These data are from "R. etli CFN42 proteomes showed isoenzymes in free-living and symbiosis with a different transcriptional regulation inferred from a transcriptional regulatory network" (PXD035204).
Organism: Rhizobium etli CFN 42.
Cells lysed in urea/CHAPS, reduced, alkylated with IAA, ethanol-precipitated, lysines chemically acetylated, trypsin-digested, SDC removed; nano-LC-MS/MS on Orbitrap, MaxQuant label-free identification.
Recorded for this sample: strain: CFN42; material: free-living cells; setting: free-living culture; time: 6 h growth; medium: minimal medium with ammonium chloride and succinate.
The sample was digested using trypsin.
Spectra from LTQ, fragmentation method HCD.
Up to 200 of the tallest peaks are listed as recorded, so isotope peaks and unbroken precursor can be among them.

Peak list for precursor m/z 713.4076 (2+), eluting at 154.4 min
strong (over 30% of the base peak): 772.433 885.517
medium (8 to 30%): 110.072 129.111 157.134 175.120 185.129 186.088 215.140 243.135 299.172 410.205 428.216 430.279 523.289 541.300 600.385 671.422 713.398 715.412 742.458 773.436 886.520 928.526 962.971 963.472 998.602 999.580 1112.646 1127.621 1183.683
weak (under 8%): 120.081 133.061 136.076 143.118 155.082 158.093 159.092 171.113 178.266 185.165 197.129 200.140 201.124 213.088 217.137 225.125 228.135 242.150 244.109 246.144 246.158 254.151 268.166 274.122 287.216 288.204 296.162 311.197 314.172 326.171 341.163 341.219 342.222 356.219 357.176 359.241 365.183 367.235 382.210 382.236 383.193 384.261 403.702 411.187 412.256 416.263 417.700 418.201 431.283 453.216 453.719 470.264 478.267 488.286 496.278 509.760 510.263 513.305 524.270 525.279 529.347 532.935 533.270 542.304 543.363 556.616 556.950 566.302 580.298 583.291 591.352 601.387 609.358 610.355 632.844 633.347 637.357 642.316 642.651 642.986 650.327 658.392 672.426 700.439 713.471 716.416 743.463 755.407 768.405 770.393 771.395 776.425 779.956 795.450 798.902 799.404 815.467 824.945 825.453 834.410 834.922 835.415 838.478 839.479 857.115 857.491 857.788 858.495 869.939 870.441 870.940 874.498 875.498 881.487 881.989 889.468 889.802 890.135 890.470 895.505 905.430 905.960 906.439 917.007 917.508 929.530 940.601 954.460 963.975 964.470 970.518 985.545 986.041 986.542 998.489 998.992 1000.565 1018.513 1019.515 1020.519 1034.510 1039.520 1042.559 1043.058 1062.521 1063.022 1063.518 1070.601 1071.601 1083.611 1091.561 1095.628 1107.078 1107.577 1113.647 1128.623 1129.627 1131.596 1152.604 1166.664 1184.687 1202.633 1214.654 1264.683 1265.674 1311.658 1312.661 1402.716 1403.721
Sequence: ELANLLGGEIQLR
Assignment confidence: very strong
Mods: none
Formula: C62H108N18O20
Theoretical neutral mass: 1424.7987 Da
Intensity explained: 44%
Cleavages seen: 11 of 12
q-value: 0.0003
Protein: histidine kinase (RHE_PF00265, Q2JZ31)
Residues: 1635-1647
Measured neutral mass: 1424.801 Da
Annotation:
772.433: y7
885.517: y8
886.520: y8 isotope
773.436: y7 isotope
1112.646: y10
998.602: y9
715.412: y6
215.140: a2
523.289: b5-H2O
175.120: y1
1183.683: y11
243.135: b2
299.172: LAN internal
541.300: b5
428.216: b4
186.088: AN internal
410.205: b4-H2O
529.347: y4
1113.647: y10 isotope
1184.687: y11 isotope
524.270: b5-NH3
411.187: b4-NH3
416.263: y3
513.305: a5
296.162: b3-H2O
288.204: y2
716.416: y6 isotope
314.172: b3
658.392: y5
200.140: NL-CO internal
228.135: NL internal
412.256: LANL internal
225.125: b2-H2O
143.118: LG-CO internal
242.150: IQ internal
542.304: b5 isotope
637.357: b6-NH3
171.113: LG internal
357.176: LGGE internal
1095.628: y10-NH3
755.407: y7-NH3
158.093: y1-NH3
341.219: NLL internal
1166.664: y11-NH3
Probable co-eluting peptide: IAPGWLENHAILAAEHGAAADAAGLAIAR/4 at m/z 713.38, with b2 185.129, y2 246.158, y3 359.241, y4 430.279, y5 543.363, y6 600.385, y7 671.422, y8 742.458, y9 857.491, y10 928.526, b9 1018.513, y12 1070.601, y13 1127.621, b11 1202.633, y14 1264.683